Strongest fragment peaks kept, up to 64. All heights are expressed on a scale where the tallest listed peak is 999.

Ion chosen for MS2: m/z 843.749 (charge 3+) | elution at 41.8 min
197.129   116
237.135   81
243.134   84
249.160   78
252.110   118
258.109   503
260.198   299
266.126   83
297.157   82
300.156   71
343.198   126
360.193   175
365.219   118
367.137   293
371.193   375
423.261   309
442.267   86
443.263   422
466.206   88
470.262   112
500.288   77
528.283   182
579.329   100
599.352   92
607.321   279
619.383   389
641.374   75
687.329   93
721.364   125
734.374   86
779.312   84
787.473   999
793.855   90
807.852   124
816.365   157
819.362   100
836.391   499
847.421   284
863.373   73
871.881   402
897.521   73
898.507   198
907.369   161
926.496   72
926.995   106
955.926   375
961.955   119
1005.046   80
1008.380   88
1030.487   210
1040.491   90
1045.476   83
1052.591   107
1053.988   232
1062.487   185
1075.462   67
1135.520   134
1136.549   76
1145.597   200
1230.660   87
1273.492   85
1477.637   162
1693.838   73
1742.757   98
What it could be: unidentified
Precursor neutral mass: 2528.225 Da

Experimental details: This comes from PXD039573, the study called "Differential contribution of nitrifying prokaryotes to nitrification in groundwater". Sample conditions: material: groundwater filter biomass (0.2 µm); setting: karstic carbonate rock aquifer groundwater; extract: phenol-chloroform protein extract, in-gel tryptic digest. Proteins were proteolysed with trypsin. The spectra come from Q Exactive HF, and fragmentation was by HCD.